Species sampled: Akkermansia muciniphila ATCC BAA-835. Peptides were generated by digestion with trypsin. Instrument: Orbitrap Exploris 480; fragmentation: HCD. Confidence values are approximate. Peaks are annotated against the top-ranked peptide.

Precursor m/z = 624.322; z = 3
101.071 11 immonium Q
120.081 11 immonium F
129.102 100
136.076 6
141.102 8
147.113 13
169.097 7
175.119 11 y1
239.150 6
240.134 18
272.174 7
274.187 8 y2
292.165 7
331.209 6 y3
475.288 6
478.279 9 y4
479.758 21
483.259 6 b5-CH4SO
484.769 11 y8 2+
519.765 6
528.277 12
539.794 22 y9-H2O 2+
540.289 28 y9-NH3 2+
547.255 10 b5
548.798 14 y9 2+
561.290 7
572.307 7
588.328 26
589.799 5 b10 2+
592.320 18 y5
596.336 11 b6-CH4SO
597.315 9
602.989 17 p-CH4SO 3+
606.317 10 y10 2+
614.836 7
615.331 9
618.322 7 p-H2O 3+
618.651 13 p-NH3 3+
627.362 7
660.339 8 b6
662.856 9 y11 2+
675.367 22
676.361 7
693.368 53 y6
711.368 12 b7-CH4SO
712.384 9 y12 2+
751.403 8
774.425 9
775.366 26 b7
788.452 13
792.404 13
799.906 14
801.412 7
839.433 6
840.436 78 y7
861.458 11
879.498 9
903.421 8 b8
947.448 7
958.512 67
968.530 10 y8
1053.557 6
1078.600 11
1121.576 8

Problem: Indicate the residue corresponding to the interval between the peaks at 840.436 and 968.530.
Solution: Peak-to-peak difference 128.094; matches lysine (K), residue mass 128.095.

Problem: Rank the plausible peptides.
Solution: M[+15.9949]GDKVIDQKFTNFGVR (confident, 99%)

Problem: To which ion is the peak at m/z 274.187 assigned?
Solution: The ion y2 accounts for m/z 274.187: the last 2 residues (VR), charge 1+.

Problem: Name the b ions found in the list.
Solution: b5, b6, b7, b8 and b10.

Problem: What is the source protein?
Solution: Glycoside hydrolase family 2 sugar binding (Amuc_0290, B2UMS6), residues 433 to 448.